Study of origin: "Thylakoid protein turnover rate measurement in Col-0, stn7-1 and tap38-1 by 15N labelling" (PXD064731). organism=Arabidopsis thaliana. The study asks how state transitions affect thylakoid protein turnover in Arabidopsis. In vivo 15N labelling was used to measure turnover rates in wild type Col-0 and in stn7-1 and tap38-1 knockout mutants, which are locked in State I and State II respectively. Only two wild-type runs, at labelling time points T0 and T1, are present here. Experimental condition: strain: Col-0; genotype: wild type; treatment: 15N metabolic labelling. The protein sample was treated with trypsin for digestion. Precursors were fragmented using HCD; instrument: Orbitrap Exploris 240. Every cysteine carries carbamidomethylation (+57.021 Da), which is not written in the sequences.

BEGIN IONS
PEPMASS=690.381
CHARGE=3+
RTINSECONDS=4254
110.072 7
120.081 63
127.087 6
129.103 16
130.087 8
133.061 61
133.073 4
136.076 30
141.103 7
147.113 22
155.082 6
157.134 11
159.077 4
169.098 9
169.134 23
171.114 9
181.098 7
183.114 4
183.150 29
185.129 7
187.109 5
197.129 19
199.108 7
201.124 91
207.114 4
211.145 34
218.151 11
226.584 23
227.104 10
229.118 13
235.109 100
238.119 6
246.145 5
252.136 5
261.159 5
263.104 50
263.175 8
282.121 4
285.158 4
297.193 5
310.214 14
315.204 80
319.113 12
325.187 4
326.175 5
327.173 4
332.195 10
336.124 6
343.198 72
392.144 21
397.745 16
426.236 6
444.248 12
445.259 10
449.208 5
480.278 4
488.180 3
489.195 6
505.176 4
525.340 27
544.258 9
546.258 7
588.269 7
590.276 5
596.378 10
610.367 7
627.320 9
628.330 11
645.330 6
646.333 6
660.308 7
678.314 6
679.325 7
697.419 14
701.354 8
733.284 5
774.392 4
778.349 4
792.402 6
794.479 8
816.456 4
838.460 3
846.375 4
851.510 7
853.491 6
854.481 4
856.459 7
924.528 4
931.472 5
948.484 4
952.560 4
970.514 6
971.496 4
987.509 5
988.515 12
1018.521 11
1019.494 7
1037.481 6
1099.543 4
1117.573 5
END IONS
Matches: {"ALGDQLVVGVVSDEEIIANK": "90%"}
Mods: none
Calculated monoisotopic mass: 2068.1052 Da
Share of listed intensity explained: 10%
Cleavages seen: 9 of 19
Organism: Arabidopsis thaliana
Precursor neutral mass: 2068.121 Da
Order taken from the database: A1-L2, G3-G9, E14-I17
Annotated peaks: 129.103 is y1-H2O | 130.087 is y1-NH3 | 147.113 is y1 | 157.134 is a2 | 185.129 is b2 | 261.159 is y2 | 332.195 is y3 | 628.330 is y12-H2O++ | 816.456 is y7 | 853.491 is b9 | 931.472 is y8 | 952.560 is b10 | 1018.521 is y9 | 1099.543 is y10-H2O | 1117.573 is y10
Probable second peptide in the scan: DFEPVLSM(ox)TPLN/2 at m/z 689.84, with 133.061 is y1 | 246.145 is y2 | 263.104 is b2 | 343.198 is y3 | 444.248 is y4 | 588.269 is b5 | 678.314 is y6 | 701.354 is b6